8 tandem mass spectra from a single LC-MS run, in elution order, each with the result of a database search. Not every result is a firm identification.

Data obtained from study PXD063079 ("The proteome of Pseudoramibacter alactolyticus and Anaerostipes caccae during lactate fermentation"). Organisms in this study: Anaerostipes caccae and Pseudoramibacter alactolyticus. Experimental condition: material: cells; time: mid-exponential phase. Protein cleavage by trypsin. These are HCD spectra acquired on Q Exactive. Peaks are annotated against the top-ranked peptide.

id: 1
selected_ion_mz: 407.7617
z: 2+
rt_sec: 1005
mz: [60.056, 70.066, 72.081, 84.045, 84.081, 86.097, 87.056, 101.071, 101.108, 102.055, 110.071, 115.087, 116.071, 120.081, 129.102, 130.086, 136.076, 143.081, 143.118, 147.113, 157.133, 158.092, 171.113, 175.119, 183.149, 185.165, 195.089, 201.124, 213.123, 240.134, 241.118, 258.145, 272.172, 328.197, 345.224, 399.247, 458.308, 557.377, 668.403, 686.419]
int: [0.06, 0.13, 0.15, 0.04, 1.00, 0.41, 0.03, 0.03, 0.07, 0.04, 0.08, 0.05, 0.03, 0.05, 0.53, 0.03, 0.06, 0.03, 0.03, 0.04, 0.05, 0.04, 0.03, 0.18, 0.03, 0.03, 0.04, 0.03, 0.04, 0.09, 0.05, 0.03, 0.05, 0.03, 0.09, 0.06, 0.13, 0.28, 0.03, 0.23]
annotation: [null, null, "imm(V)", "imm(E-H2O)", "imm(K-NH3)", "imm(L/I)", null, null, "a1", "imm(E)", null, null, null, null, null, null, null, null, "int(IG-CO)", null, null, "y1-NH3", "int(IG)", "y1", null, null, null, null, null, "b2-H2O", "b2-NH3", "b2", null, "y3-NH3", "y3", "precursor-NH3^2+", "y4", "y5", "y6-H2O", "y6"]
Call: KEVIGLR, very likely
Mods: none; Explained intensity: 68%; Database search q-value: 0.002

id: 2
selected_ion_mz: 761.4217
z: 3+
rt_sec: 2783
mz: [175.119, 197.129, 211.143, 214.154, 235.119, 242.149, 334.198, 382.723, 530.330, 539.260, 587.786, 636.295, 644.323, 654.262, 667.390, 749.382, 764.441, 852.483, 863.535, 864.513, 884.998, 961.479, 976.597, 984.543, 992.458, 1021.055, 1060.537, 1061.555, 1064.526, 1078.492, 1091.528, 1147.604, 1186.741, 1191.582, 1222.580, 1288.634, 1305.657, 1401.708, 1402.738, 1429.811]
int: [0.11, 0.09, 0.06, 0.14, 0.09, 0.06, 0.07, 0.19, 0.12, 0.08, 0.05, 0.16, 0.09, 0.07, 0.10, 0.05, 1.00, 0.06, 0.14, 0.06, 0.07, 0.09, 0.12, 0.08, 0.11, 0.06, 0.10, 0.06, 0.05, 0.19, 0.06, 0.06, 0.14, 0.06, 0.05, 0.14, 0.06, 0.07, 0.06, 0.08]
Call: none found

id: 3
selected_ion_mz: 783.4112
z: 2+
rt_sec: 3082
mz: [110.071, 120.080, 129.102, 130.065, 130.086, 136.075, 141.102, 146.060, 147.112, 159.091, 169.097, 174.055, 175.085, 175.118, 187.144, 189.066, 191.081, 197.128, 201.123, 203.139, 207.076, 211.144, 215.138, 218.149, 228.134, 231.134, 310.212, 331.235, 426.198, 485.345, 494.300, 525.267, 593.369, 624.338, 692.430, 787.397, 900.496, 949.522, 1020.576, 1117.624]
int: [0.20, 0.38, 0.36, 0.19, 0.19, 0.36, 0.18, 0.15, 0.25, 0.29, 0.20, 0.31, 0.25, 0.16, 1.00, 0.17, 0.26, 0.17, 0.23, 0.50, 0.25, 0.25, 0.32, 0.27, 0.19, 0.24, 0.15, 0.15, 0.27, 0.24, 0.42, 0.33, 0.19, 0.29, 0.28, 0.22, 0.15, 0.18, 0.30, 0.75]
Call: no confident match

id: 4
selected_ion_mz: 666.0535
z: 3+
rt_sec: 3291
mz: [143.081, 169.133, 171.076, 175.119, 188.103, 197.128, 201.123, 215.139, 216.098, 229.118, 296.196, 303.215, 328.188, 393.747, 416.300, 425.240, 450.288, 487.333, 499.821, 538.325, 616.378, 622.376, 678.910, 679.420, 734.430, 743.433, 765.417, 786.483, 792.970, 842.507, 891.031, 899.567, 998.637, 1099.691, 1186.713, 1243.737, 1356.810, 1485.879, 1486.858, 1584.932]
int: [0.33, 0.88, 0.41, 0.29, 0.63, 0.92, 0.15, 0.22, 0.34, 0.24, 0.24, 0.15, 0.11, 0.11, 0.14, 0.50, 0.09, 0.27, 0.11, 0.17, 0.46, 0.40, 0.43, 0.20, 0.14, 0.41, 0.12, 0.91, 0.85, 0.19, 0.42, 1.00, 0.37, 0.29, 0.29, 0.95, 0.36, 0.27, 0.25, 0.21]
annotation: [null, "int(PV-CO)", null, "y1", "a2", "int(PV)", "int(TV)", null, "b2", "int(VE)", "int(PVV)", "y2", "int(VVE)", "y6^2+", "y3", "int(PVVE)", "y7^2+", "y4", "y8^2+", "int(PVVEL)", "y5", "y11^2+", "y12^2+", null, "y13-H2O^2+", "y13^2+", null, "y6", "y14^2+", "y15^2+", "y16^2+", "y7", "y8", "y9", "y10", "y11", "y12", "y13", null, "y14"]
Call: NTPVVELGSTVIK(+42.01)EAIKR, near certain
Mods: acetylation on K13; Explained intensity: 90%; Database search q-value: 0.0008

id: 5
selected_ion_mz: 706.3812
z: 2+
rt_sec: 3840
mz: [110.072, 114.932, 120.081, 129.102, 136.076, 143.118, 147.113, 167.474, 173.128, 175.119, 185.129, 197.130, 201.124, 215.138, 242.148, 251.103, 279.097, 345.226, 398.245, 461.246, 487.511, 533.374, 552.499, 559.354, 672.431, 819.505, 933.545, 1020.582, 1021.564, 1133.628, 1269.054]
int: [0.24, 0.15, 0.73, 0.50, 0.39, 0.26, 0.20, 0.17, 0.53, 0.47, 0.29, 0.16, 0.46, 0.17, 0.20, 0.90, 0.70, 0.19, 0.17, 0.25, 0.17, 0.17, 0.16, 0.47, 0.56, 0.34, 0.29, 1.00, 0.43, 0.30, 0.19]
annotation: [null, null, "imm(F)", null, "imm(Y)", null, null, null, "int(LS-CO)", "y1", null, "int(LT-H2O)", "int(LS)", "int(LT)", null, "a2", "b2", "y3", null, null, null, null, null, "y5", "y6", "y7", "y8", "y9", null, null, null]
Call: DYLSNFLTLGIR, near certain
Mods: none; Explained intensity: 66%; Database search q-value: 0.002

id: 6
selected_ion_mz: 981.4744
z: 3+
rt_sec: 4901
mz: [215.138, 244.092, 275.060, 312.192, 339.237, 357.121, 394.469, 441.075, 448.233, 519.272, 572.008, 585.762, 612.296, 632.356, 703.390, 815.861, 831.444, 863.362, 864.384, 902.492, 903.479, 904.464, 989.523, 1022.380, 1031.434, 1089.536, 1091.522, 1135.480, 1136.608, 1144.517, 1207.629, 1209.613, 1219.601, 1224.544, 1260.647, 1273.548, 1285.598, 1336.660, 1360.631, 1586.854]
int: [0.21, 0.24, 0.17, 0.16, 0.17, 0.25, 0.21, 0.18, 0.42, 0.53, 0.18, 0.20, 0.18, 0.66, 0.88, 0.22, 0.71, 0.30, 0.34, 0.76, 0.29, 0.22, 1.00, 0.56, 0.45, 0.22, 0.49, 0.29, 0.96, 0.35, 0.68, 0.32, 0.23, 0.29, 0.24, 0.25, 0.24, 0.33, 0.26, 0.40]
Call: no peptide assigned

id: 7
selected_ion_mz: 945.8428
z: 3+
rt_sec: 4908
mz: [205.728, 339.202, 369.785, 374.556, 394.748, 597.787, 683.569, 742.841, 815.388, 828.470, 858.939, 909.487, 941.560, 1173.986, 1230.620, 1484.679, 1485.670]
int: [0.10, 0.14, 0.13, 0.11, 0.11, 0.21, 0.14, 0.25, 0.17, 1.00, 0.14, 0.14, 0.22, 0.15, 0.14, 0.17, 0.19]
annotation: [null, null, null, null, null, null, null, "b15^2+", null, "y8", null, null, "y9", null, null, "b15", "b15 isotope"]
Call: HSGFVINADNATAADILALIGQVQAAVR, toss-up

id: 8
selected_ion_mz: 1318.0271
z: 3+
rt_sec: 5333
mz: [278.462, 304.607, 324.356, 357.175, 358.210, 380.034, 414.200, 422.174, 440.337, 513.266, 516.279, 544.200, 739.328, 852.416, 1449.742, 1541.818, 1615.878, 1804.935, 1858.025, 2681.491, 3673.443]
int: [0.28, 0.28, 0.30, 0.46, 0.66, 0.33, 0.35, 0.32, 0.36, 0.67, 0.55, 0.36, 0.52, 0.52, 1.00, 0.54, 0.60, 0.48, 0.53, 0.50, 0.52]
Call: unknown